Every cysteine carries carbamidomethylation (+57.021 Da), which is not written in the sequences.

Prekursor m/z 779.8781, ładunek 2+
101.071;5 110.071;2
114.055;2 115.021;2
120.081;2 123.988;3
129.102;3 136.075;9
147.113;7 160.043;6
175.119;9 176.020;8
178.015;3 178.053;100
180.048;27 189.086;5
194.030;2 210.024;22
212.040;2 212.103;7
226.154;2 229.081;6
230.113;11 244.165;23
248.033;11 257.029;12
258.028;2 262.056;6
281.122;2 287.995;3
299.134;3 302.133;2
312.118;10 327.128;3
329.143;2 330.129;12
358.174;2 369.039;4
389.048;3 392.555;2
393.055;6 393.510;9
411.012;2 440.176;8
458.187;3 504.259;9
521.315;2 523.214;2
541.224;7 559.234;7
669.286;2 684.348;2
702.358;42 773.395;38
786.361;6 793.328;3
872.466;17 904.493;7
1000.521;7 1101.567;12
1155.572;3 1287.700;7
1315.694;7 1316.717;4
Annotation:
m/z 175.119: y1 +R
m/z 504.259: y4 +PTM
m/z 702.358: y6 +PT
m/z 773.395: y7 +A
m/z 872.466: y8 +V
m/z 1000.521: y9 +Q
m/z 1101.567: y10 +T
m/z 114.055: b1 +[+42.0106]-A
m/z 229.081: b2 +D
m/z 330.129: b3 +T
m/z 458.187: b4 +Q
m/z 559.234: b5 +T
m/z 786.361: b7 +QV
m/z 684.348: y6-H2O
m/z 312.118: b3-H2O
m/z 440.176: b4-H2O
m/z 541.224: b5-H2O
m/z 669.286: b6-H2O
m/z 302.133: a3
m/z 358.174: QTQ internal
m/z 101.071: imm. Q
Rank 1: [+42.0106]-ADTQTQVAPTPTMR (0.99)
Mods: acetylation on the N-terminus
Calculated monoisotopic mass: 1557.7457 Da
Precursor mass error: -2.6 ppm
Bond coverage: 10 of 13
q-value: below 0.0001
From protein: Xin actin-binding repeat-containing protein 1 (XIRP1, Q702N8)
Taxon: Homo sapiens
Residues the ladder does not order: P9-T10, P11-M13

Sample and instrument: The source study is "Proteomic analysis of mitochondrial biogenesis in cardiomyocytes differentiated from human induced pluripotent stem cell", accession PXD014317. The study's record names Homo sapiens and Mus musculus. Experimental condition: material: iPSC-derived cardiomyocytes; time: day 105 of differentiation; extract: mitochondria-enriched protein extract. Proteolysis: trypsin. The experiment used Q Exactive as its mass spectrometer.